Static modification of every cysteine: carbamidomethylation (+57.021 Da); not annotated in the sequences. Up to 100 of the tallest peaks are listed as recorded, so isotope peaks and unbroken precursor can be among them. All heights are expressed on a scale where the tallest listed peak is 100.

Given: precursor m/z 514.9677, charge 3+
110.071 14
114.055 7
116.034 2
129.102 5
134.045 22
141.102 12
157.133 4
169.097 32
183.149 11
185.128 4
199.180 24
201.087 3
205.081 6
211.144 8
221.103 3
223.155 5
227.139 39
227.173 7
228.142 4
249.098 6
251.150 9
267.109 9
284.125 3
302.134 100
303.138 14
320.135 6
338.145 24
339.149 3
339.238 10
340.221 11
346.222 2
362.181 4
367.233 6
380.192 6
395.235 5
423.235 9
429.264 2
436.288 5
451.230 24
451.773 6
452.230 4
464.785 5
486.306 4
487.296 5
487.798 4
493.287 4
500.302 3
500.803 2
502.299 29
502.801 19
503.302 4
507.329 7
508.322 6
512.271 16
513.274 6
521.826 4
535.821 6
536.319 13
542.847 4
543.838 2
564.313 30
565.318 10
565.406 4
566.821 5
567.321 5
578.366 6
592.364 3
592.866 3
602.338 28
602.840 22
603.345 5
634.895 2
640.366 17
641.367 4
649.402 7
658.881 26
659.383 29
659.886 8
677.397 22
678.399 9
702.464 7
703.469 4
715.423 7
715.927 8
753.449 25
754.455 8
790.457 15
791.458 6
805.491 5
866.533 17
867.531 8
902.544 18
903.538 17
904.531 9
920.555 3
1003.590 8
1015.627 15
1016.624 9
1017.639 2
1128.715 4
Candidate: (+42.01)-ALLAEHLLKPLPAD, probability 99%
PTMs: acetylation on the N-terminus | Precursor error: -0.3 ppm | Intensity explained: 67% | Backbone bonds with an ion: 12 of 13 | Protein: Glycolipid transfer protein (GLTP, Q9NZD2) | Position in protein: 2-15
Fragment assignments:
* 134.045 = y1
* 205.081 = y2
* 302.134 = y3
* 512.271 = y5
* 640.366 = y6
* 753.449 = y7
* 866.533 = y8
* 1003.590 = y9
* 502.299 = y9++
* 566.821 = y10++
* 602.338 = y11++
* 658.881 = y12++
* 715.423 = y13++
* 114.055 = b1
* 227.139 = b2
* 340.221 = b3
* 116.034 = y1-H2O
* 284.125 = y3-H2O
* 141.102 = int. PA-CO
* 157.133 = int. LA-CO
* 169.097 = int. PA
* 183.149 = int. PL-CO
* 185.128 = int. LA
* 201.087 = int. AE
* 211.144 = int. PL
* 223.155 = int. HL-CO
* 249.098 = int. EH-H2O
* 251.150 = int. HL
* 267.109 = int. EH
* 320.135 = int. AEH-H2O
* 338.145 = int. AEH
* 339.238 = int. LKP
* 362.181 = int. EHL-H2O
* 380.192 = int. EHL
* 436.288 = int. KPLP
* 451.230 = int. LAEH
* 110.071 = imm. H
* 228.142 = b2 13C
* 303.138 = y3 13C
* 339.149 = int. AEH 13C
* 452.230 = int. LAEH 13C
* 502.801 = y9++ 13C
* 503.302 = y9++ 13C2
* 513.274 = y5 13C
* 567.321 = y10++ 13C
* 602.840 = y11++ 13C
* 603.345 = y11++ 13C2
* 641.367 = y6 13C
* 659.383 = y12++ 13C
* 659.886 = y12++ 13C2
* 715.927 = y13++ 13C
* 754.455 = y7 13C
* 867.531 = y8 13C

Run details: The sample originates from Homo sapiens. The fragments were produced by HCD.